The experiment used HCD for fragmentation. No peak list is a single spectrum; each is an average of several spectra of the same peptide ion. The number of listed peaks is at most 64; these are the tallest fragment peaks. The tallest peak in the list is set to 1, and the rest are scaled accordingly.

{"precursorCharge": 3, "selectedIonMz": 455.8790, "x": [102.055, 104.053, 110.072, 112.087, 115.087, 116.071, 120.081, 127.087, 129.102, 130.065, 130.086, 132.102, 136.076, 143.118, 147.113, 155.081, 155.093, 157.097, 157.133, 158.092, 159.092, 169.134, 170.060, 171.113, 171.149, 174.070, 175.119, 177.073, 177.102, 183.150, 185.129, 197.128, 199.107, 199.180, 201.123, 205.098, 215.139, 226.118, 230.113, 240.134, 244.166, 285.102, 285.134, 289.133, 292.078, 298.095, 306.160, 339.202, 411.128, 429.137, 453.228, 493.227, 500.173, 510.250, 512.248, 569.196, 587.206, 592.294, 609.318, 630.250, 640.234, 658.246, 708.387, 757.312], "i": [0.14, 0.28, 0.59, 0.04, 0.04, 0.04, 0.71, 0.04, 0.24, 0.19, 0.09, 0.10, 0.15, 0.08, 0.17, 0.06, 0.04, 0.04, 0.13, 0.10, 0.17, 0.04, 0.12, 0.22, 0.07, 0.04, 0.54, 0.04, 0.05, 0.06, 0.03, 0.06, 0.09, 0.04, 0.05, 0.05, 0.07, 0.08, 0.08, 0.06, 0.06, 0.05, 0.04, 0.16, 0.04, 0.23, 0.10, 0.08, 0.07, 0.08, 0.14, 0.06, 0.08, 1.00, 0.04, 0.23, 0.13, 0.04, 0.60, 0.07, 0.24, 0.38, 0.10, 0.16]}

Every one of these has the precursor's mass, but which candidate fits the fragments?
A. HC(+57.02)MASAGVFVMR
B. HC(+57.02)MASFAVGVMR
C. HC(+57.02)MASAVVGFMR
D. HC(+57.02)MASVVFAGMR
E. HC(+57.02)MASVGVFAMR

Answer: C

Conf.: 99%
Annotation:
ion	m/z
immonium M	104.053
immonium H	110.072
immonium R-NH3	112.087
immonium F	120.081
internal VG-CO	129.102
internal AV-CO	143.118
internal VG	157.097
y1-NH3	158.092
internal AV	171.113
y1	175.119
internal GF-CO	177.102
internal GF	205.098
internal ASA	230.113
b5-H2O++	285.102
y2-NH3	289.133
internal C(+57.02)M	292.078
b2	298.095
y2	306.160
b3-H2O	411.128
b3	429.137
y3	453.228
y4-NH3	493.227
b4	500.173
y4	510.250
b5-H2O	569.196
b5	587.206
y5-NH3	592.294
y5	609.318
a6	630.250
b6-H2O	640.234
b6	658.246
y6	708.387
b7	757.312